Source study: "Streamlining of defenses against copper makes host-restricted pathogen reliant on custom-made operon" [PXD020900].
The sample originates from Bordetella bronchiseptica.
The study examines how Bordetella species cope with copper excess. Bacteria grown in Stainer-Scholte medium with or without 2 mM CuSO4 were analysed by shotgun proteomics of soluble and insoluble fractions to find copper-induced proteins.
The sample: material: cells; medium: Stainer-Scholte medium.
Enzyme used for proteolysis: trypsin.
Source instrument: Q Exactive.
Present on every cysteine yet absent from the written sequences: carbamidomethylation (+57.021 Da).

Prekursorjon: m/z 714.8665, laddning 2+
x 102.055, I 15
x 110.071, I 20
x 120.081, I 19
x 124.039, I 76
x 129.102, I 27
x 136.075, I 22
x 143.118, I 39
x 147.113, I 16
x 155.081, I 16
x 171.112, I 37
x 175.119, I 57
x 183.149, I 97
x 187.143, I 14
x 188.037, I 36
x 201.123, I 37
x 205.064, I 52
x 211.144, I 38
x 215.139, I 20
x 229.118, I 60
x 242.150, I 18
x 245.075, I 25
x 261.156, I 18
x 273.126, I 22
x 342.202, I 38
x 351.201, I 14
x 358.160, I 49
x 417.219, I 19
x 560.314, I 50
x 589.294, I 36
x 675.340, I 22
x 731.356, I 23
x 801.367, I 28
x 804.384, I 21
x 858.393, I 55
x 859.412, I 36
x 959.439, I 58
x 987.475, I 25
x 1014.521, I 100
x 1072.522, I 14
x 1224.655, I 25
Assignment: GLASLQQWQGQGR, probability 0.90
Modifications: none
Formula: C61H97N21O19
Calculated monoisotopic mass: 1427.7270 Da
Mass error: -6.0 ppm
Cleavages seen: 7 of 12
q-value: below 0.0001
Precursor neutral mass: 1427.718 Da
Fragment matches: y1 175.12 | y4 417.22 | y6 731.36 | y7 859.41 | y8 987.48 | b2 171.11 | b3 242.15 | a2 143.12
Probable co-eluting peptide: LDELTGPDGELDR/2 at m/z 715.34, with b2 229.12 | b3 358.16 | y5 589.29 | y7 801.37 | y8 858.39 | y9 959.44 | y10 1072.52